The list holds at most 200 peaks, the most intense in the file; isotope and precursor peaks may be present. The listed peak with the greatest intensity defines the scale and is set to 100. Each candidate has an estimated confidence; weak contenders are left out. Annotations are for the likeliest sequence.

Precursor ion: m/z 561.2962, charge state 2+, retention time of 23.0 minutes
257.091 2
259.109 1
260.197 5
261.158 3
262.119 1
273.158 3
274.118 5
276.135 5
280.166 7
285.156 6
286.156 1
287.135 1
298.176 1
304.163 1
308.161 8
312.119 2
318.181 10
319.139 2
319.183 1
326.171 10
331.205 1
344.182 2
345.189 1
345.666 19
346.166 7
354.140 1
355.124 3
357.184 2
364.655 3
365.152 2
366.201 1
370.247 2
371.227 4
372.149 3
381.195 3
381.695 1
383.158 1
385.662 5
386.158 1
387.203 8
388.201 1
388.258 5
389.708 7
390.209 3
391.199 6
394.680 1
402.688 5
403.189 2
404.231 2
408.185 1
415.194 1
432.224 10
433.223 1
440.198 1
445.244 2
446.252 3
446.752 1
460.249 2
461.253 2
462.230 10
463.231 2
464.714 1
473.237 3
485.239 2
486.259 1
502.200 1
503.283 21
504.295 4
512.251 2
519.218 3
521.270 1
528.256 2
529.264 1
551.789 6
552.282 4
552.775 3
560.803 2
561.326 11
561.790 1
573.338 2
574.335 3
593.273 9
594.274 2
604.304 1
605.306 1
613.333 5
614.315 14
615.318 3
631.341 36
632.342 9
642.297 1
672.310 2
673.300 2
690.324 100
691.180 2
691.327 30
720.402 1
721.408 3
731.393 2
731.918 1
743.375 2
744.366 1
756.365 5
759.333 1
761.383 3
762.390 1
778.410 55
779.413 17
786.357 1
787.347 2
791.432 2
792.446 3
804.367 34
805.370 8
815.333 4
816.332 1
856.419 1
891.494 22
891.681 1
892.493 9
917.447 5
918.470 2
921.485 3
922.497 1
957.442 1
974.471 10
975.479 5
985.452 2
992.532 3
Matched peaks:
- y2 +LK, 260.197
- y3 +Q, 388.258
- y4 +D, 503.283
- y5 +Q, 631.341
- y6 +F, 778.410
- y6²⁺, 389.708
- y7 +L, 891.494
- y7²⁺, 446.252
- b3 +ETL, 344.182
- y3-H2O, 370.247
- y3-NH3, 371.227
- y4-NH3, 486.259
- y5-H2O, 613.333
- y5-NH3, 614.315
- y6-NH3, 761.383
- y6-NH3²⁺, 381.195
- b3-H2O, 326.171
- b4-H2O, 473.237
- int. QDQ, 372.149
- int. QDQL, 485.239
- int. FQDQ, 519.218
- b3 isotope, 345.189
- y6-NH3²⁺ isotope, 381.695
- y6²⁺ isotope, 390.209
- y7²⁺ isotope, 446.752
- y5-NH3 isotope, 615.318
- y5 isotope, 632.342
- y6-NH3 isotope, 762.390
- y6 isotope, 779.413
- y7 isotope, 892.493
Possible peptides:
1) ETLFQDQLK: 99%
Modifications: none | Molecular formula: C50H80N12O17 | Mass error: +1.3 ppm | Bonds covered: 6 of 8 | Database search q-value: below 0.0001 | Stretches of unproven order: E1-T2, L8-K9
Further peaks fit a co-eluting peptide: FGLNPMASER [z=2] - y2 304.163, b3 318.181, b4 432.224, y4 462.230, y5 593.273, y6 690.324, y7 804.367, y8 917.447, y9 974.471

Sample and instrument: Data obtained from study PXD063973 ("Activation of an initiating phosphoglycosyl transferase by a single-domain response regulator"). The sample comes from Myxococcus xanthus DK 1622. Conditions of this sample: strain: DK1622 background; material: cells. Enzyme used for proteolysis: trypsin. Acquisition: HCD on Orbitrap Exploris 480.